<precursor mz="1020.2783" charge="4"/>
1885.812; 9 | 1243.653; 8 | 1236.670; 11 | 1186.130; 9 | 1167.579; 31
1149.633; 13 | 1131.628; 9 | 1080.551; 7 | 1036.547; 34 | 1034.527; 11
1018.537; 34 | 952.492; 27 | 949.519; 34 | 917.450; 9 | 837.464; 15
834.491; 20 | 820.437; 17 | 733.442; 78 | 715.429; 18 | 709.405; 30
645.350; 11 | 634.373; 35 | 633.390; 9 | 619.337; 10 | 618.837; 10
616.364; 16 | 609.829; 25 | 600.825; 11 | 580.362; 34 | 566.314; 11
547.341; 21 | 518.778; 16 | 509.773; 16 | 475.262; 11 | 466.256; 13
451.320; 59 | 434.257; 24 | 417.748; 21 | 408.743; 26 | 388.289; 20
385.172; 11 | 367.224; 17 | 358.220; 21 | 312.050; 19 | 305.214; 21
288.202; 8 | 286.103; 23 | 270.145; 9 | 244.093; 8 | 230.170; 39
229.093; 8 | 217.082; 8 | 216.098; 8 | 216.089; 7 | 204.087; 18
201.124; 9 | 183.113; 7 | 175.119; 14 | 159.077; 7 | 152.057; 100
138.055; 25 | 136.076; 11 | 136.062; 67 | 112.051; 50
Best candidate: [+304.2071]-ELSVTDSLSAASETGGK[+304.2071]ENVNNVSQDQEEK[+304.2071]
P(correct): 0.99
Not ruled out: nothing close
Formula: C151[13C]21H284N40[15N]6O66
Calculated mass: 4077.0807 Da
Error: +0.8 ppm
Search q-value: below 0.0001
Protein: Alpha-protein kinase 2 (ALPK2, Q86TB3)
Location: 1350-1379
Species: Homo sapiens
Observed mass: 4077.084 Da
Residues the ladder does not order: A10-E18, N19-V23
Assignments:
| m/z | ion |
|---|---|
| 733.442 | b4 |
| 451.320 | y1 |
| 634.373 | b3 |
| 1036.547 | b7 |
| 1018.537 | b7-H2O |
| 580.362 | y2 |
| 949.519 | b6 |
| 1167.579 | y7 |
| 709.405 | y3 |
| 952.492 | y5 |
| 434.257 | b1 |
| 305.214 | whole tag |
| 547.341 | b2 |
| 834.491 | b5 |
| 715.429 | b4-H2O |
| 820.437 | y4-NH3 |
| 616.364 | b3-H2O |
| 837.464 | y4 |
| 1149.633 | b8 |
| 1236.670 | b9 |
| 201.124 | internal LS |
| 1131.628 | b8-H2O |
| 1186.130 | b18(2+) |
| 244.093 | internal EN |
| 216.098 | internal SQ |
| 217.082 | internal TD |
| 229.093 | internal NN |
| 159.077 | internal SA |
| 183.113 | internal LS-H2O |
| 1080.551 | y6 |

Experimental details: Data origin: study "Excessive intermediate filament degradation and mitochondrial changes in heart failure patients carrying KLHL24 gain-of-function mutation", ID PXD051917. The sample originates from Homo sapiens. The peptides result from digestion with trypsin. Note that the data were acquired on Orbitrap Exploris 480 with HCD fragmentation.